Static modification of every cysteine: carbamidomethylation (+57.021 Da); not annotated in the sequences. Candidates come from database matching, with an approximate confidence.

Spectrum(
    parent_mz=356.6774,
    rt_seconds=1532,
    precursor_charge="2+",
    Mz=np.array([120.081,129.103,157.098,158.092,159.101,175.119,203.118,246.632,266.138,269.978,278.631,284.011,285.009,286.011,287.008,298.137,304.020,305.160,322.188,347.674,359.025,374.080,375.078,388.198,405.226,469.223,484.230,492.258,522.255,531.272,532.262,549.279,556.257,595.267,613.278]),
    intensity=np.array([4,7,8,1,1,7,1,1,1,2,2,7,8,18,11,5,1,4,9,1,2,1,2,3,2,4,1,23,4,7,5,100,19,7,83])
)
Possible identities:
  VGSM(ox)FR 99%
Formula: C30H49N9O9S; Calculated mass: 711.3374 Da; Intensity explained: 79%; From protein: Protein FAM43A (FAM43A, Q8N2R8); Residues: 50-55; Neutral mass: 711.340 Da; Stretches of unproven order: none
Ion assignments:
m/z 549.279: y5-CH4SO
m/z 613.278: y5
m/z 492.258: y4-CH4SO
m/z 556.257: y4
m/z 322.188: y2
m/z 157.098: b2
m/z 595.267: y5-H2O
m/z 175.119: y1
m/z 129.103: a2
m/z 298.137: y5-H2O²⁺
m/z 120.081: imm F
m/z 305.160: y2-NH3
m/z 469.223: y3
m/z 405.226: y3-CH4SO
m/z 278.631: y4²⁺
m/z 246.632: y4-CH4SO²⁺
m/z 158.092: y1-NH3
m/z 347.674: parent-H2O²⁺

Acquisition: Sample organism: Homo sapiens. Protein digestion was performed with trypsin. Peptides were fragmented with HCD.